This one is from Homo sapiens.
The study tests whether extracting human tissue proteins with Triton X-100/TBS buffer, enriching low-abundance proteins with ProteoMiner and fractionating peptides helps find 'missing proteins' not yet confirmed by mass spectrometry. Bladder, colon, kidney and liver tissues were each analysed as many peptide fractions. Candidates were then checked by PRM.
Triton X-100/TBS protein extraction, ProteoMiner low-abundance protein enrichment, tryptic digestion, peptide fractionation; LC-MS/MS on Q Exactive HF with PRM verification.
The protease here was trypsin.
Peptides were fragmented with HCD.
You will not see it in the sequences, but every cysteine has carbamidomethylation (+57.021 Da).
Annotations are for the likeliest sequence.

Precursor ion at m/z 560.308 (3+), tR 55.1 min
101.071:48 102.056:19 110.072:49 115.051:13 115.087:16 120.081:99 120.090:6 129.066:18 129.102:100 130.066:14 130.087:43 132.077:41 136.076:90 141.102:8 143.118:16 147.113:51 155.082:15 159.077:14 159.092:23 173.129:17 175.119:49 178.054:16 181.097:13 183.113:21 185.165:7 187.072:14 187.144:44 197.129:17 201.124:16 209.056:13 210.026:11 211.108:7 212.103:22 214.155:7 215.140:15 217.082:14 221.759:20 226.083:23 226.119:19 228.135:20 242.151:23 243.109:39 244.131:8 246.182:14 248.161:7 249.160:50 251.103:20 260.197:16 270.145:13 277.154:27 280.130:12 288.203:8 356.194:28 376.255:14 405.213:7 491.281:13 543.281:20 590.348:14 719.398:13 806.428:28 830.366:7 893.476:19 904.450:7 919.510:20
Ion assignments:
| m/z | ion |
|---|---|
| 147.113 | y1 |
| 248.161 | y2 |
| 376.255 | y3 |
| 491.281 | y4 |
| 590.348 | y5 |
| 719.398 | y6 |
| 806.428 | y7 |
| 919.510 | y8 |
| 243.109 | b2 |
| 356.194 | b3 |
| 129.102 | y1-H2O |
| 130.087 | y1-NH3 |
| 226.083 | b2-NH3 |
| 405.213 | int(QIY) |
| 101.071 | imm. Q |
| 102.056 | imm. E |
| 136.076 | imm. Y |
Top candidate: NQIYIQLSEVDKTK (prob. 99%)
Mods: none
Molecular formula: C74H123N19O25
Theoretical neutral mass: 1677.8938 Da
Explained intensity: 37%
Bonds covered: 10 of 13
Measured neutral mass: 1677.902 Da
Stretches of unproven order: N1-Q2, Y4-Q6